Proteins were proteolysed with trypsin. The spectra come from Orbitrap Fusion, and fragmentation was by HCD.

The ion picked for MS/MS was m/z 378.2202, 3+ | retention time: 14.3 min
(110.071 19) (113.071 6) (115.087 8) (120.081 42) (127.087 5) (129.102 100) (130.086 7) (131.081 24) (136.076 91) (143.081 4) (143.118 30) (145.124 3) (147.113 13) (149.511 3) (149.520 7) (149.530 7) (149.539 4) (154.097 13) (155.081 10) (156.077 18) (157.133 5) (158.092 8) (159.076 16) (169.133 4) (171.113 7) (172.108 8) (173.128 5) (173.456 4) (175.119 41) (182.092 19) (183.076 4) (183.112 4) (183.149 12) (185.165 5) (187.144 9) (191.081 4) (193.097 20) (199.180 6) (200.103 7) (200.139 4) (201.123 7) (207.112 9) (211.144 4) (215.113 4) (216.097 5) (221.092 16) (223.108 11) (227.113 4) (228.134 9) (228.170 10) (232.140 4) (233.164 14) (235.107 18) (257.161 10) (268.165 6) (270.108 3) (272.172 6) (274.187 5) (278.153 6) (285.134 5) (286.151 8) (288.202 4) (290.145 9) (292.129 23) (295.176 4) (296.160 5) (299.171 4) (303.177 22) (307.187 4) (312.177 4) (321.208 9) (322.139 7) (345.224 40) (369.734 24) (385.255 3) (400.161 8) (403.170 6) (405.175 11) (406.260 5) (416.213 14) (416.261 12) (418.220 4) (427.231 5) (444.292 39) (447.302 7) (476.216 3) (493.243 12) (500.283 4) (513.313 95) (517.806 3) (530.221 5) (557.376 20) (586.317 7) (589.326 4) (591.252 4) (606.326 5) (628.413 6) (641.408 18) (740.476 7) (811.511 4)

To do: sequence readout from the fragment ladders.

With a charge of 3+, the precursor at m/z 378.2202 amounts to 1131.639 Da as a neutral molecule.

y ions read from the C-terminal end; the starting point is water plus a proton (19.018):
y1 175.119: +156.101 = R
y2 232.140: +57.021 = G
y3 303.177: +71.037 = A
y4 416.261: +113.084 = L/I
y5 513.313: +97.052 = P
y6 641.408: +128.095 = K
y7 740.476: +99.068 = V
y8 811.511: +71.035 = A
Taking the last y ion from MH+ leaves 321.14 = a gap (residues unknown)

The b series goes from the N-terminus, and its starting value is a proton (1.007):
b2 159.076: +158.069 = a gap (could be A + S, or G + T, in either order)
b3 322.139: +163.063 = Y

Together the steps give <158.069>YAVKPLAGR, with each open stretch written as its mass. Read L as L or I.

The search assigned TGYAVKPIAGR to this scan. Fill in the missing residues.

158.069 = TG (calculated 158.069)
Whole peptide: calculated 1131.640 Da, measured 1131.639.

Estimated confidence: high
Fragment assignments:
ion	m/z
a2	131.081
Imm-Y	136.076
y1-17	158.092
b2	159.076
y1	175.119
y2-17	215.113
y2	232.140
y5(2+)	257.161
y3-17	286.151
int. GYA	292.129
y3	303.177
y6(2+)	321.208
b3	322.139
y8(2+)	406.260
y4	416.261
y5	513.313
y6	641.408
y7	740.476
y8	811.511